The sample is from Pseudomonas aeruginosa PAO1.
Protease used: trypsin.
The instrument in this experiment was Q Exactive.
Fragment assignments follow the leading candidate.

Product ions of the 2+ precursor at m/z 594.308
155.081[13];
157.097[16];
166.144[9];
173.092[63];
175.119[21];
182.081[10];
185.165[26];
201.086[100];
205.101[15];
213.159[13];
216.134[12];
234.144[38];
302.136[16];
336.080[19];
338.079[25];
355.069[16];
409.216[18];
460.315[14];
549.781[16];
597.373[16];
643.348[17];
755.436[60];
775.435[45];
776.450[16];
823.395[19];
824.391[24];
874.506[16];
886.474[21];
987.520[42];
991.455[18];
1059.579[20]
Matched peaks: 234.144 y2+ +SK, 460.315 y4+ +LI, 597.373 y5+ +H, 755.436 y7+ +SA, 886.474 y8+ +M, 987.520 y9+ +T, 201.086 b2+ +AE, 302.136 b3+ +T, 216.134 y2-H2O+, 549.781 y10-H2O++, 173.092 a2+, 409.216 internal SAHL
Rank 1: AETMSAHLISK
Match probability: 99%
Other candidates: none close
Modified residues: none
Formula: C50H86N14O17S
Calculated monoisotopic mass: 1186.6016 Da
Intensity explained: 54%
Backbone bonds with an ion: 6 of 10
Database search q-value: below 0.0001
Protein match: 3-ketoacyl-CoA thiolase (fadA, Q9HZJ3)
Position in protein: 31-41
Taxon: Pseudomonas aeruginosa
Observed mass: 1186.601 Da
Order taken from the database: A1-E2, S5-A6, S10-K11